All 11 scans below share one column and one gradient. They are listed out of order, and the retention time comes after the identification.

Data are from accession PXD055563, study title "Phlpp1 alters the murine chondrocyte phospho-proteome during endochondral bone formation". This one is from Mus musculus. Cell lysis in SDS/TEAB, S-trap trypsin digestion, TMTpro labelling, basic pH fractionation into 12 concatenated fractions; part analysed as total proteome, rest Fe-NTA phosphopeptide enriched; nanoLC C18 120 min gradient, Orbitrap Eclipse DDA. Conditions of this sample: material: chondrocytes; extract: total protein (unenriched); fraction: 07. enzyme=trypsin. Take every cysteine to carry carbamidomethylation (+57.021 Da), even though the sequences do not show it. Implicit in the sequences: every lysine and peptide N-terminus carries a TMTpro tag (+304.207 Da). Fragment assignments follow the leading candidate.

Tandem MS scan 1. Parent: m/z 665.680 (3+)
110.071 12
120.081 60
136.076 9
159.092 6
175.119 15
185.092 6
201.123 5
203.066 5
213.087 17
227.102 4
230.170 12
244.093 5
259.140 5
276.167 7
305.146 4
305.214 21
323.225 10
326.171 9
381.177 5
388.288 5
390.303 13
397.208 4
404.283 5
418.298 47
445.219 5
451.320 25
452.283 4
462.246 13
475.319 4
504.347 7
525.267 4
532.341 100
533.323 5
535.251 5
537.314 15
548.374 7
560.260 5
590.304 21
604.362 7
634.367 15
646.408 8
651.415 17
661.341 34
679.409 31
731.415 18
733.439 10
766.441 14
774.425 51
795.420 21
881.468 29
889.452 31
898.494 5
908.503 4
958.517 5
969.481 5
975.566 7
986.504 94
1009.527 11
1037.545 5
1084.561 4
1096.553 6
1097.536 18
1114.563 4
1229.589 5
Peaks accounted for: 120.081 imm F | 159.092 imm W | 175.119 y1 | 185.092 internal PD-CO | 203.066 internal SD | 213.087 internal PD | 244.093 internal DQ | 259.140 y2-NH3 | 276.167 y2 | 305.214 intact tag | 326.171 internal PDL | 390.303 a1 | 397.208 internal PDLA | 418.298 b1 | 445.219 y3-NH3 | 462.246 y3 | 504.347 a2 | 525.267 internal PDLAQ | 532.341 b2 | 590.304 y4 | 651.415 a3 | 661.341 y5 | 679.409 b3 | 766.441 b4 | 774.425 y6 | 881.468 b5 | 889.452 y7 | 969.481 y8-NH3 | 986.504 y8 | 1009.527 b6 | 1096.553 y9-H2O | 1097.536 y9-NH3 | 1114.563 y9 | 1229.589 y10
First choice: LNFSDQPDLAQWTR
Conf.: secure, 99%
Close rivals: none
Probably co-isolated: LDFDLEPEPPPAPPR, 3+, precursor 665.36. Ions: 533.323 b2 | 537.314 y5 | 634.367 y6 | 731.415 y7 | 795.420 b4 | 908.503 b5 | 1037.545 b6
RT (min): 100.8

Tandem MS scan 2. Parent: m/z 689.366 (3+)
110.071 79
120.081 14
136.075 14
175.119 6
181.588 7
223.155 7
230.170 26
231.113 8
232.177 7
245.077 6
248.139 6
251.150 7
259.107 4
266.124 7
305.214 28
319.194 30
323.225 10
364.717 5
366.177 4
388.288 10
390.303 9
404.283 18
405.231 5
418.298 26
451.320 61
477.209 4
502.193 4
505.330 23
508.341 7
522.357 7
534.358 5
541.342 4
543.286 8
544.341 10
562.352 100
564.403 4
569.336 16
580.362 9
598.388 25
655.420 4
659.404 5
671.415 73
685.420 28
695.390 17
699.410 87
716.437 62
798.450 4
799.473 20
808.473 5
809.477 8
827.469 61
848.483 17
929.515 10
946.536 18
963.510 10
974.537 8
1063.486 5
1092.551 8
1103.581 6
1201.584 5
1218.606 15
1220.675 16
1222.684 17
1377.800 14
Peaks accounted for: 110.071 imm H | 120.081 imm F | 136.075 imm Y | 245.077 internal ED | 266.124 internal HQ | 305.214 intact tag | 390.303 a1 | 405.231 b5-H2O^2 | 418.298 b1 | 451.320 y1 | 505.330 b2 | 534.358 a3 | 543.286 b7-H2O^2 | 544.341 b3-H2O | 562.352 b3 | 598.388 y2 | 671.415 a4 | 685.420 y3 | 699.410 b4 | 799.473 a5 | 827.469 b5 | 848.483 y4 | 946.536 a6 | 963.510 y5 | 974.537 b6 | 1092.551 y6 | 1103.581 b7 | 1201.584 b8-NH3 | 1218.606 b8
First choice: LSGHQFEDYSFK
Conf.: secure, 99%
Close rivals: none
RT (min): 78.4

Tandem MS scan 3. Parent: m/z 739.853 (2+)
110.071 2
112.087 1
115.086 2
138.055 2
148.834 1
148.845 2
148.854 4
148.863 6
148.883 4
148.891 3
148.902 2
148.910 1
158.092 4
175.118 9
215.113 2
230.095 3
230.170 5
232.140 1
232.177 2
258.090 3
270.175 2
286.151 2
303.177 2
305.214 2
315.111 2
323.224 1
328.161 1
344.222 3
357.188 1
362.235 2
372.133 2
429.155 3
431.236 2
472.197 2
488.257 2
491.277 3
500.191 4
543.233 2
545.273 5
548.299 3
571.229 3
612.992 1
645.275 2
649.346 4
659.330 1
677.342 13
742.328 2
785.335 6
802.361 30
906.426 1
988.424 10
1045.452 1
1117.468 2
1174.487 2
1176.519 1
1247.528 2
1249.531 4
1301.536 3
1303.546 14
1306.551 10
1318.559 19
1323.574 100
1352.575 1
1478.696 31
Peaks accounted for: 112.087 imm R-NH3 | 158.092 y1-NH3 | 175.118 y1 | 215.113 y2-NH3 | 232.140 y2 | 286.151 y3-NH3 | 303.177 y3 | 305.214 intact tag | 315.111 internal PCG | 357.188 y4-NH3 | 362.235 b1 | 372.133 internal PCGG | 429.155 internal PCGGG | 431.236 y5 | 488.257 y6 | 491.277 b2 | 500.191 internal PCGGGA | 545.273 y7 | 548.299 b3 | 649.346 a4 | 659.330 b4-H2O | 677.342 b4 | 785.335 y9-NH3 | 802.361 y9 | 988.424 y11 | 1117.468 y12 | 1176.519 b10 | 1478.696 prec
First choice: GEGEPCGGGAAGR
Conf.: secure, 99%
Close rivals: none
RT (min): 24.7

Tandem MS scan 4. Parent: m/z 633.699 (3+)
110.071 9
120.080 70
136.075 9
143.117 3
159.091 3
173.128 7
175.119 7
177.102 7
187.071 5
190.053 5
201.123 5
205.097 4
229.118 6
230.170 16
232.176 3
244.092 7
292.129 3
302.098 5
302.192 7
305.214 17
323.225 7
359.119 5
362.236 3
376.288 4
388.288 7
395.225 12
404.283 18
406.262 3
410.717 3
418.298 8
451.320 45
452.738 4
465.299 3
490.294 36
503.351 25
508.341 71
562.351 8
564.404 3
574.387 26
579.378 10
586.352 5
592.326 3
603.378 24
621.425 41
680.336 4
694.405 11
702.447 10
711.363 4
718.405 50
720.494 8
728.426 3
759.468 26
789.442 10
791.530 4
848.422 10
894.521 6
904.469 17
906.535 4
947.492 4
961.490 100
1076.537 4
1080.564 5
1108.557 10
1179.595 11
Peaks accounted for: 120.080 imm F | 177.102 internal GF-CO | 187.071 internal DA | 201.123 internal ID-CO | 205.097 internal GF | 229.118 internal ID | 244.092 internal ADG | 302.098 internal DAD | 305.214 intact tag | 359.119 internal DADG | 362.236 b1 | 451.320 y1 | 490.294 b2 | 508.341 y2 | 586.352 b3-NH3 | 603.378 b3 | 621.425 y3 | 718.405 b4 | 720.494 y4 | 789.442 b5 | 791.530 y5 | 904.469 b6 | 961.490 b7 | 1080.564 a8 | 1108.557 b8 | 1179.595 b9
First choice: GQIDADGFAVLGK
Conf.: secure, 99%
Close rivals: none
RT (min): 97.6

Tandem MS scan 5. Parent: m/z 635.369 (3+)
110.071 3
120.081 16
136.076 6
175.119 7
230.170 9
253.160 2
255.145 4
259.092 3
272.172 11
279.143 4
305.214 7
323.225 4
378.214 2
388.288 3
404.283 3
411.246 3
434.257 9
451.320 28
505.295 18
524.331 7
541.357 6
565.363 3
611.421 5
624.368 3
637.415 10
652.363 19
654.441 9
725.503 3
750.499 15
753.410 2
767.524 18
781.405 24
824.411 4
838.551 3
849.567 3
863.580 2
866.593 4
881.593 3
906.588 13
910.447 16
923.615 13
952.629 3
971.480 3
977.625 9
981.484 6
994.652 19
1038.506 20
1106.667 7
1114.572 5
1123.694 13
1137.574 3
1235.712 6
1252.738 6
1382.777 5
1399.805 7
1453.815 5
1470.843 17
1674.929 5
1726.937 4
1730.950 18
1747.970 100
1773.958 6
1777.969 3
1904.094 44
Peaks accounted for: 120.081 imm F | 175.119 y1 | 255.145 y2-NH3 | 259.092 internal EE | 272.172 y2 | 305.214 intact tag | 411.246 y3-NH3 | 434.257 b1 | 505.295 b2 | 524.331 y4-NH3 | 541.357 y4 | 624.368 a3 | 637.415 y5-NH3 | 652.363 b3 | 654.441 y5 | 750.499 y6-NH3 | 753.410 a4 | 767.524 y6 | 781.405 b4 | 849.567 y7-NH3 | 866.593 y7 | 906.588 y8-NH3 | 910.447 b5 | 923.615 y8 | 977.625 y9-NH3 | 981.484 b6 | 994.652 y9 | 1038.506 b7 | 1106.667 y10-NH3 | 1123.694 y10 | 1137.574 b8 | 1235.712 y11-NH3 | 1252.738 y11 | 1382.777 y12-NH3 | 1399.805 y12 | 1453.815 y13-NH3 | 1470.843 y13 | 1904.094 prec
First choice: EAFEEAGVLLLRPR
Conf.: secure, 99%
Close rivals: none
RT (min): 102.3

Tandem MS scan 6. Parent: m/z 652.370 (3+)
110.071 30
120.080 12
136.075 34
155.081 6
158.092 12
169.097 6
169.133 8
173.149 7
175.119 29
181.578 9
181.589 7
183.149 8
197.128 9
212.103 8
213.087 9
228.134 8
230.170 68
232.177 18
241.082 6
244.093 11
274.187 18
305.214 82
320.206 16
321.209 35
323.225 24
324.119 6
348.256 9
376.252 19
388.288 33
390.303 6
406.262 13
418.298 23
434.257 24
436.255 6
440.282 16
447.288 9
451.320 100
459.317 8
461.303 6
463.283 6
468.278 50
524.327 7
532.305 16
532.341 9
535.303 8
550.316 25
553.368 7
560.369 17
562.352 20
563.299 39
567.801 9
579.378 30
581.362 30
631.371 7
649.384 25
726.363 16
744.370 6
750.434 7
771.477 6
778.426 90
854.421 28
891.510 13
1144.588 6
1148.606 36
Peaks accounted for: 305.214 intact tag | 348.256 a1 | 376.252 b1 | 451.320 y1 | 463.283 b2 | 532.305 b3-H2O | 550.316 b3 | 562.352 y2-NH3 | 579.378 y2 | 631.371 b4-H2O | 649.384 b4 | 750.434 a5 | 778.426 b5 | 891.510 b6
First choice: ASSVEINEEIQK
Conf.: secure, 99%
Close rivals: none
RT (min): 71.4

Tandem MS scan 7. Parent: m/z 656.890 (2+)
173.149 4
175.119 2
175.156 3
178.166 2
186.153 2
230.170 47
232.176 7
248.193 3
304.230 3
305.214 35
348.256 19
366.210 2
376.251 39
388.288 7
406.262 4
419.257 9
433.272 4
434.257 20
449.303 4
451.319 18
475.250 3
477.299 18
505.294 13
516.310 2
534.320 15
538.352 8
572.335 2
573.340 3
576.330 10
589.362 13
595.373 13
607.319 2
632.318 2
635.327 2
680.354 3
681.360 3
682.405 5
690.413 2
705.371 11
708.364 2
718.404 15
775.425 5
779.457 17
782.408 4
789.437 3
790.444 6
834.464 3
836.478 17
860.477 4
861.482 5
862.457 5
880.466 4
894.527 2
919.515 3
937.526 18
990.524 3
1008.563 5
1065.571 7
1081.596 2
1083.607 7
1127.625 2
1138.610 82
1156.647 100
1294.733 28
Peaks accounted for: 305.214 intact tag | 348.256 a1 | 376.251 b1 | 449.303 a2 | 451.319 y1 | 477.299 b2 | 516.310 b3-H2O | 534.320 b3 | 538.352 y2 | 595.373 y3 | 682.405 y4 | 690.413 a5 | 718.404 b5 | 775.425 b6 | 779.457 y5 | 834.464 a7 | 836.478 y6 | 862.457 b7 | 919.515 y7-H2O | 937.526 y7
First choice: ATGPSGSK
Conf.: secure, 99%
Close rivals: none
RT (min): 34.3

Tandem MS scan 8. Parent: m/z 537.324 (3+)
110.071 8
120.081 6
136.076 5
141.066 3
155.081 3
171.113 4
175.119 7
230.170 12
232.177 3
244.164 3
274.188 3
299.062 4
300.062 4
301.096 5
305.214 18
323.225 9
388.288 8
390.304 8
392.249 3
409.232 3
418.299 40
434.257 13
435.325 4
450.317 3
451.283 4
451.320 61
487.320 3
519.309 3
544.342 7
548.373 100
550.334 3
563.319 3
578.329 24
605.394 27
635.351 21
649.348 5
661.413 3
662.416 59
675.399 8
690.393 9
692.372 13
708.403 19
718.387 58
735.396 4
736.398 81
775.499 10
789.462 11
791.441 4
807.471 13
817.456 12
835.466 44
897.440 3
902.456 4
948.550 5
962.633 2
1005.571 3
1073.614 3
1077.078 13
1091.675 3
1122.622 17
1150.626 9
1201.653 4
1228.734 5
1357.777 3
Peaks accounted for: 155.081 internal GP | 171.113 internal LG | 305.214 intact tag | 390.304 a1 | 418.299 b1 | 451.320 y1 | 548.373 y2 | 550.334 a2 | 578.329 b2 | 605.394 y3 | 635.351 b3 | 662.416 y4 | 708.403 a4 | 718.387 b4-H2O | 736.398 b4 | 775.499 y5 | 807.471 a5 | 817.456 b5-H2O | 835.466 b5 | 948.550 b6 | 1005.571 b7
First choice: LCGTVLGGPK
Conf.: secure, 99%
Close rivals: none
RT (min): 80.9

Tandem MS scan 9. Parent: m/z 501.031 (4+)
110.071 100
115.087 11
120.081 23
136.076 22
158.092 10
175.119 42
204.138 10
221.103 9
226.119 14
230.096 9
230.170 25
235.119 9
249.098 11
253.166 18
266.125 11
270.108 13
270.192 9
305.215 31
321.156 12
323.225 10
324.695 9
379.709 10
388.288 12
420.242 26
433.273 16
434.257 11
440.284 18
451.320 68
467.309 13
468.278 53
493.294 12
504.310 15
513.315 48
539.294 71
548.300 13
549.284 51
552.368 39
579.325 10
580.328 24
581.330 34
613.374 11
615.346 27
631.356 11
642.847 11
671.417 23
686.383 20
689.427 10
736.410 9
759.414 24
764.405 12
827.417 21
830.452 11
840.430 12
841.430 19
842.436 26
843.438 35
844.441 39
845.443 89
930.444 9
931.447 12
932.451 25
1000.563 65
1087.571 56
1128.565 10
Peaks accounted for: 110.071 imm H | 270.108 internal PGD | 305.215 intact tag | 434.257 b1 | 451.320 y1 | 549.284 b2 | 552.368 y2 | 671.417 y3-H2O | 689.427 y3 | 1087.571 b7
First choice: EDIRPGDPQHTK
Conf.: secure, 99%
Close rivals: none
RT (min): 38.8

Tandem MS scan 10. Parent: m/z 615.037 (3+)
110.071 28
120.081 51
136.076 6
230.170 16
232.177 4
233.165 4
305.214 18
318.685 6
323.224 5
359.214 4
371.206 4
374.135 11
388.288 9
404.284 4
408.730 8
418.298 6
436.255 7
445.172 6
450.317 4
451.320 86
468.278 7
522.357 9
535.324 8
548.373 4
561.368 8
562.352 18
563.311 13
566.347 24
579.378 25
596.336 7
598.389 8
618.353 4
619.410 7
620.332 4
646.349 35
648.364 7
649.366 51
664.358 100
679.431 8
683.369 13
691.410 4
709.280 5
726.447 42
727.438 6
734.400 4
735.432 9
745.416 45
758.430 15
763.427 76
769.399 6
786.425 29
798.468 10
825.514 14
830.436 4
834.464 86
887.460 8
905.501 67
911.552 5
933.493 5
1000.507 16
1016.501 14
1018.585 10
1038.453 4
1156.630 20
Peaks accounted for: 120.081 imm F | 305.214 intact tag | 451.320 y1 | 561.368 y2-H2O | 562.352 y2-NH3 | 563.311 b3 | 579.378 y2 | 646.349 b4-H2O | 664.358 b4 | 726.447 y3 | 735.432 a5 | 745.416 b5-H2O | 763.427 b5 | 825.514 y4 | 834.464 b6 | 905.501 b7 | 1018.585 b8
First choice: SGNTVAALVFQK
Conf.: secure, 99%
Close rivals: none
Probably co-isolated: MVNHFIAEFK, 3+, precursor 615.35. Ions: 535.324 b2 | 598.389 y2 | 649.366 b3 | 786.425 b4 | 798.468 y4 | 911.552 y5 | 933.493 b5
RT (min): 98.5

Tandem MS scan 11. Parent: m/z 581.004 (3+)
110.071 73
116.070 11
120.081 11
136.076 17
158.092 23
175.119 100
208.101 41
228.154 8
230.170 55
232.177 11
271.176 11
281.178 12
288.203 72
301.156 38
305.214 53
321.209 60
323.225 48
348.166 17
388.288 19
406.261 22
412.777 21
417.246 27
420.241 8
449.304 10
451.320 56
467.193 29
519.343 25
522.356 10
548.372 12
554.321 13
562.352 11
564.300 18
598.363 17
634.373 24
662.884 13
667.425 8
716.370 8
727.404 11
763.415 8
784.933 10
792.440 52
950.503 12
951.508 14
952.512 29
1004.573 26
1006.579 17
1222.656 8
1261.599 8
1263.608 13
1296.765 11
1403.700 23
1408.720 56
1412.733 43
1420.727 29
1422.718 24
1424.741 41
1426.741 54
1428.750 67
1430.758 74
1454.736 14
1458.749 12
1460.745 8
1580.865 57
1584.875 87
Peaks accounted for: 158.092 y1-NH3 | 175.119 y1 | 271.176 y2-NH3 | 288.203 y2 | 305.214 intact tag | 406.261 b1 | 417.246 y3 | 519.343 b2 | 554.321 y6^2 | 598.363 b5^2 | 634.373 b3 | 662.884 b6^2 | 727.404 b7^2 | 763.415 b4 | 1222.656 y7
First choice: TIDEKEELR
Conf.: secure, 99%
Close rivals: none
RT (min): 53.9